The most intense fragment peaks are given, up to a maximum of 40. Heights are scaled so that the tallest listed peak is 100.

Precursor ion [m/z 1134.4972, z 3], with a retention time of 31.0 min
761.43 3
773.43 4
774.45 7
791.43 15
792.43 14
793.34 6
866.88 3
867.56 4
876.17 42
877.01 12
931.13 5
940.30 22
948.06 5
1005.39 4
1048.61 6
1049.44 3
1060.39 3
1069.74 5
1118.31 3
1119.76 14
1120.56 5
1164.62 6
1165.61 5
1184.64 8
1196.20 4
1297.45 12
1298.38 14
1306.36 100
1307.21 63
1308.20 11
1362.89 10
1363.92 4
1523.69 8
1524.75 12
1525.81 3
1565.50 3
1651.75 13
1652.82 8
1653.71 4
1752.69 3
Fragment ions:
y6	761.43
b6-H2O	773.43
b6-NH3	774.45
b6	791.43
y15 2+	876.17
y16-H2O 2+	931.13
y16 2+	940.30
y9	1048.61
y9 M+1	1049.44
y19 2+	1119.76
b9	1164.62
b9 M+1	1165.61
y22-H2O 2+ or y22-NH3 2+	1297.45
y22 2+	1306.36
y23 2+	1362.89
b12	1523.69
b13	1651.75
b13 M+1	1652.82
Possible sequences:
1) QYQEEIPFETEEQPTDELM(ox)TGEEEEVQK: 90%
Calculated mass: 3400.4664 Da
Precursor mass error: +1.0 ppm
Share of listed intensity explained: 59%
Cleavages seen: 7 of 27

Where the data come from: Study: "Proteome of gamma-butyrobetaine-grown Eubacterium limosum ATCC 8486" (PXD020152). Sample source (organism): Eubacterium limosum. Sample details: strain: ATCC 8486; genome: CP019962.1; material: cells; treatment: gamma-butyrobetaine as growth substrate; dose: 50 mM; medium: defined anaerobic low salt medium. Digestion enzyme: trypsin. Instrument = Orbitrap Fusion. Fragment masses are of low resolution, good to about 0.5 m/z.